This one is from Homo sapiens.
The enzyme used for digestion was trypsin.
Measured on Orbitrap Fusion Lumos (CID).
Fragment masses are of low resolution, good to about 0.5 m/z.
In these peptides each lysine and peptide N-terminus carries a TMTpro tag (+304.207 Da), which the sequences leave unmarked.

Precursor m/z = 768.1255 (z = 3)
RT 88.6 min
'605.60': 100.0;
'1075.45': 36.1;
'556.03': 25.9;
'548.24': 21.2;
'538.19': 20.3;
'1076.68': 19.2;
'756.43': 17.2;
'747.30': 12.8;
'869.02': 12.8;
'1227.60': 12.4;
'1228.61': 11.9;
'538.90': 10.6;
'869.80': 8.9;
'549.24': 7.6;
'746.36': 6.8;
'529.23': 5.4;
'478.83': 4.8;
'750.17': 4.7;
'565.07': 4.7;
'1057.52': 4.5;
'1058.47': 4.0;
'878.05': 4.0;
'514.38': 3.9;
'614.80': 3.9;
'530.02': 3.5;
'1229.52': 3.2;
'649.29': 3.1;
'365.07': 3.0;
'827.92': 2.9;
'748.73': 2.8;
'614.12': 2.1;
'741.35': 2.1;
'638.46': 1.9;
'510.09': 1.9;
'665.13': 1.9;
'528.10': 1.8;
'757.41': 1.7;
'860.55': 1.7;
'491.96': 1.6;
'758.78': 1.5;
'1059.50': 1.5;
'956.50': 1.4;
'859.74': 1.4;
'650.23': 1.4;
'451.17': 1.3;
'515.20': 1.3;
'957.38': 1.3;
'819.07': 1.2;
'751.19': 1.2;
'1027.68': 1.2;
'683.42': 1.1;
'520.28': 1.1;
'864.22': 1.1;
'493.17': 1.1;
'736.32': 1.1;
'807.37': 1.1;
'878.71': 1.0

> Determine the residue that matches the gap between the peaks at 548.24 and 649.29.
The observed gap, 101.05, agrees with the residue mass of threonine (T), 101.05.

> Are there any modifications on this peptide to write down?
Modifications to report: none.

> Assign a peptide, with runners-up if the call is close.
ISLQPIATVPNGGTTPK
Assignment confidence: 99%
Alternatives: none in contention

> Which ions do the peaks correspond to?
548.24 = y2 | 649.29 = y3 | 1075.45 = y8 | 538.19 = y8^2 | 746.36 = b4 | 1227.60 = b9 | 614.80 = b9^2 | 878.05 = b15^2 | 1057.52 = y8-H2O | 529.23 = y8-H2O^2 | 556.03 = b8-H2O^2 | 605.60 = b9-H2O^2 | 869.02 = b15-H2O^2 | 549.24 = y2 13C | 650.23 = y3 13C | 1228.61 = b9 13C

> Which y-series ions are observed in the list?
y2, y3 and y8.

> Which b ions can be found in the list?
b4, b9 and b15.

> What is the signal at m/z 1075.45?
The m/z 1075.45 peak is y8, meaning the last 8 residues (PNGGTTPK), charge 1+.

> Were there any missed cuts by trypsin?
Missed sites: 0.